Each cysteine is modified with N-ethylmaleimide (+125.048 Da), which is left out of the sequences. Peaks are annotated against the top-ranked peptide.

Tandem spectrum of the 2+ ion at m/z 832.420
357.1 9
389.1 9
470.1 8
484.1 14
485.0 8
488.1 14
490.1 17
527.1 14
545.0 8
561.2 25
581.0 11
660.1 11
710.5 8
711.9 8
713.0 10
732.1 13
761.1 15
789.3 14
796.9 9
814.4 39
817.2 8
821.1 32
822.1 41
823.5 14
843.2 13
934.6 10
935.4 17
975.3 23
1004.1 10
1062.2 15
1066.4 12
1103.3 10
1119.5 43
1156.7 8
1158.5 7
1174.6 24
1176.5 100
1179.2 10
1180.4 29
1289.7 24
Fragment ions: y11 1176.5; y10 1119.5; y5 561.2; b12 1174.6; y12 1289.7; y8 975.3; y4 490.1; y9 1062.2; y7 789.3; b5 488.1; b6-H2O 527.1; p-H2O++ 823.5; y6 660.1; b11 1103.3; b4-H2O 357.1; y15++ 796.9; y3 389.1; b5-H2O 470.1; b12-H2O 1156.7; b6 545.0; y11-H2O 1158.5
ID: AATMLGGSWEVATLEK
Conf.: high
Modifications: none; Monoisotopic mass: 1662.8287 Da; Cleavages seen: 11 of 15; Precursor neutral mass: 1662.825 Da

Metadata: Protein digestion was performed with trypsin. For these measurements the instrument was Orbitrap Fusion Lumos and fragmentation was done by CID. Fragment masses are of low resolution, good to about 0.5 m/z.